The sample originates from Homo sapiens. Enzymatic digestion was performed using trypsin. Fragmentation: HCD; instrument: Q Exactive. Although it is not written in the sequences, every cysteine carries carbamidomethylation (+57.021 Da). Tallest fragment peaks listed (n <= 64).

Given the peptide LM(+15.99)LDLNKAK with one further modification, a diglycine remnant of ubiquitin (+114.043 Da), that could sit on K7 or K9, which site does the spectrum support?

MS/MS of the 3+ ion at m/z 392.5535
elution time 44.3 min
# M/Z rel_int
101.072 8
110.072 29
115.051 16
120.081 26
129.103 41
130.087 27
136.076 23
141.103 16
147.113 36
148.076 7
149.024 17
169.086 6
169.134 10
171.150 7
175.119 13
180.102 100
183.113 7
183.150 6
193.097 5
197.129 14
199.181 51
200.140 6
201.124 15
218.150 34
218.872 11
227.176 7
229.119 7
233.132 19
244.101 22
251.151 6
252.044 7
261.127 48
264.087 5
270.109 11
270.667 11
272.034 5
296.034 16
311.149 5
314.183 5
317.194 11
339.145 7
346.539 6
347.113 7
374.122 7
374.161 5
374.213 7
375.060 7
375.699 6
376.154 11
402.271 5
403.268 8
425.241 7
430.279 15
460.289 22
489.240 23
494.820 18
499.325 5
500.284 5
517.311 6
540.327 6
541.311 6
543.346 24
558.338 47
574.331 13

Checked against y1 at 147.113 and y2 at 218.150: K7 fits, no fit for K9. The modification is located at K7, i.e. LM(+15.99)LDLNK(+114.04)AK.

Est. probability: 0.99
Fragment assignments:
y1-H2O 129.103
y1-NH3 130.087
y1 147.113
b2-CH4SO 197.129
y2-H2O 200.140
y2-NH3 201.124
y2 218.150
a2 233.132
b2 261.127
b3 374.213
int(M(+15.99)LD) 376.154
b4-CH4SO 425.241
y3 460.289
b4 489.240
int(LNK(+114.04)A) 541.311
y4 574.331